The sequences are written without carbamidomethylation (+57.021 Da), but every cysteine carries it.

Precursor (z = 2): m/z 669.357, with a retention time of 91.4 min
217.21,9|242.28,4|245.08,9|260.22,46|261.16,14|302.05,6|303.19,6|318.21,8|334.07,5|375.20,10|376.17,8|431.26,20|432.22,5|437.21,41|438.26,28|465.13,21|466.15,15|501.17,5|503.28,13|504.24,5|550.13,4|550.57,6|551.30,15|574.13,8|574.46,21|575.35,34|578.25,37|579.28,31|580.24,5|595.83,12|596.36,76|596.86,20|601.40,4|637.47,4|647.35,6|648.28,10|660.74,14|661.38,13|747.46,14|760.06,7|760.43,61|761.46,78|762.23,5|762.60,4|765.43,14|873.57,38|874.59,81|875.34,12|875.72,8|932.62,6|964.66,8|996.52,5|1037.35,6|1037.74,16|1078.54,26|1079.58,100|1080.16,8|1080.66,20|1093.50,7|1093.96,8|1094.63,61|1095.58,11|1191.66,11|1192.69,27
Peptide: FPGYLSVAQDIK (0.99)
PTMs: none | Formula: C63H96N14O18 | Monoisotopic mass: 1336.7027 Da | Backbone bonds with an ion: 10 of 11 | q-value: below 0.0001 | Protein match: Uncharacterized protein (AB1Y20_013992, A0AB34IHB8) | Location: 136-147 | Taxon: Prymnesium parvum | Precursor neutral mass: 1336.699 Da | Residues the ladder does not order: S6-V7
Annotated peaks: 260.22 -> y2+ +IK | 375.20 -> y3+ +D | 503.28 -> y4+ +Q | 574.46 -> y5+ +A | 760.43 -> y7+ +SV | 873.57 -> y8+ +L | 1093.50 -> y10+ +GY | 595.83 -> y11++ +P | 245.08 -> b2+ +FP | 302.05 -> b3+ +G | 465.13 -> b4+ +Y | 578.25 -> b5+ +L | 1078.54 -> b10+ | 1191.66 -> b11+ +I | 242.28 -> y2-H2O+ | 647.35 -> b6-H2O+ | 217.21 -> a2+ | 437.21 -> y8++ or a4+ | 504.24 -> y4+ isotope

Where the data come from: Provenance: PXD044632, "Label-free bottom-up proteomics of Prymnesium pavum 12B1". Derived from Prymnesium parvum. Recorded for this sample: strain: 12B1; material: lyophilized cell pellet; extract: tryptic peptides (urea/SDS lysate). The sample was digested using trypsin. The mass spectrometer used was Orbitrap Fusion, with CID as the fragmentation method. Fragment masses are of low resolution, good to about 0.5 m/z.